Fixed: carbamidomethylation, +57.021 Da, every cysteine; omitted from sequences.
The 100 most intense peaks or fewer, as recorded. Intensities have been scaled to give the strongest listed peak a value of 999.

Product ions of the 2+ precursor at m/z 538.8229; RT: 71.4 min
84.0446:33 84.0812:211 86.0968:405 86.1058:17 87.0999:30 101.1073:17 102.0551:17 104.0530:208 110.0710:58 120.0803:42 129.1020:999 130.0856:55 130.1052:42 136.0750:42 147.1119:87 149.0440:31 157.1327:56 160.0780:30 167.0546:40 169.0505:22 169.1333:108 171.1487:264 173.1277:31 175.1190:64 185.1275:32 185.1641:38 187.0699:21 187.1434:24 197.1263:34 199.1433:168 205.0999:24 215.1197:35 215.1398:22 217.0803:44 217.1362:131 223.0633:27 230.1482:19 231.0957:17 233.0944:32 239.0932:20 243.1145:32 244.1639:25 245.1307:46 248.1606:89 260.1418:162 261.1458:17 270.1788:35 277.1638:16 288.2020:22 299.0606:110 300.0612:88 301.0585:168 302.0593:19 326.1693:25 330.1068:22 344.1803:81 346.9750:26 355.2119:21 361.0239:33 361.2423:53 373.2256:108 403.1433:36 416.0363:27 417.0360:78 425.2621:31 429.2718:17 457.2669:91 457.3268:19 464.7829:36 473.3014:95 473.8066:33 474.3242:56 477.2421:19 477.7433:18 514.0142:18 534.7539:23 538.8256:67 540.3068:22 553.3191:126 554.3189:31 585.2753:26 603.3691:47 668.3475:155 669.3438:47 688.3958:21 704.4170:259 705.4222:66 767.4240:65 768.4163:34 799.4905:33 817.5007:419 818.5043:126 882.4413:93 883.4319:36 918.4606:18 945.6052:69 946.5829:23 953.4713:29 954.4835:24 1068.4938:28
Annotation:
- 147.1119: y1
- 248.1606: y2
- 361.2423: y3
- 474.3242: y4
- 603.3691: y5
- 704.4170: y6
- 817.5007: y7
- 473.3014: y8²⁺
- 260.1418: b2
- 373.2256: b3
- 129.1020: y1-H2O
- 130.0856: y1-NH3
- 230.1482: y2-H2O
- 799.4905: y7-H2O
- 464.7829: y8-NH3²⁺
- 243.1145: b2-NH3
- 355.2119: b3-H2O
- 326.1693: internal ITE-H2O
- 344.1803: internal ITE
- 457.2669: internal ITEL
- 84.0446: immonium E-H2O
- 84.0812: immonium K-NH3
- 86.0968: immonium L/I
- 101.1073: immonium K
- 102.0551: immonium E
- 104.0530: immonium M
- 87.0999: immonium L/I isotope
- 130.1052: y1-H2O isotope
- 261.1458: b2 isotope
- 473.8066: y8²⁺ isotope
- 705.4222: y6 isotope
- 818.5043: y7 isotope
Putative peptide: MKITELLTK
Probability correct: 99%
PTMs: none
Chemical formula: C48H89N11O14S
Calculated monoisotopic mass: 1075.6311 Da
Explained intensity: 55%
Backbone bonds with an ion: 8 of 8
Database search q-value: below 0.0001
Precursor neutral mass: 1075.631 Da

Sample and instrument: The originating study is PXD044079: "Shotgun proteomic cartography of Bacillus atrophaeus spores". The specimen is from Bacillus atrophaeus ATCC 9372. Sample details: strain: ATCC 9372; material: spores; extract: SDS-PAGE single band, trypsin digest. Digest: trypsin. Acquired on Q Exactive HF.